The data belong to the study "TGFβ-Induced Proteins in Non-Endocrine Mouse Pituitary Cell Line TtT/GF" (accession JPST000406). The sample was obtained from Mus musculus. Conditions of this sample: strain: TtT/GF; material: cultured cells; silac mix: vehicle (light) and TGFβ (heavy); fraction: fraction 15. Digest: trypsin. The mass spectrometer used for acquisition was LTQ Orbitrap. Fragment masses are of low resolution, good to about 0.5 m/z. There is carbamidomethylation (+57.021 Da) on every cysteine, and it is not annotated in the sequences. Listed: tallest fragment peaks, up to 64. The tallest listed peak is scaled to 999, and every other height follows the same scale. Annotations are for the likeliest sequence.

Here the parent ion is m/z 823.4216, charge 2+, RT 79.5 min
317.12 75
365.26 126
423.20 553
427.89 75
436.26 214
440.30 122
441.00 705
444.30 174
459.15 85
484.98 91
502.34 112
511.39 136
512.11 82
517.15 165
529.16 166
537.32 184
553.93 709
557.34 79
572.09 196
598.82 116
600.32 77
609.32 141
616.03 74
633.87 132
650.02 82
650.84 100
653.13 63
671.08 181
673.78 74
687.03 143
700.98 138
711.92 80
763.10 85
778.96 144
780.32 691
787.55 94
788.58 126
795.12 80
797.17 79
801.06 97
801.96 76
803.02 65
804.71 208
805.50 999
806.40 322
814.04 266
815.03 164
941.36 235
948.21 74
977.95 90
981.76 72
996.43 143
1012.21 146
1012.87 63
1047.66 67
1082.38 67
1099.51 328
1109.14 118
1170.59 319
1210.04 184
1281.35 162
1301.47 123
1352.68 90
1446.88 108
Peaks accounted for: 317.12 [a4], 365.26 [y3], 436.26 [y4], 529.16 [b6-H2O], 537.32 [y5], 616.03 [b7-H2O], 687.03 [b8-H2O], 941.36 [y8], 996.43 [b10], 1082.38 [y10-NH3], 1099.51 [y10], 1170.59 [y11], 1281.35 [b13], 1301.47 [y12], 1352.68 [b14]
Top hit: ASGEMASAQYITAALR[Label:13C(6)]
Confidence: 0.99
Mods: a heavy SILAC label on R16
Monoisotopic mass: 1644.8237 Da
Intensity explained: 22%
Protein: Ubiquitin carboxyl-terminal hydrolase 14 (Usp14, Q9JMA1)
Species: Mus musculus
Observed mass: 1644.829 Da
Order not fixed by the main ion series: A1-E4, S7-A8, Q9-Y10, L15-R16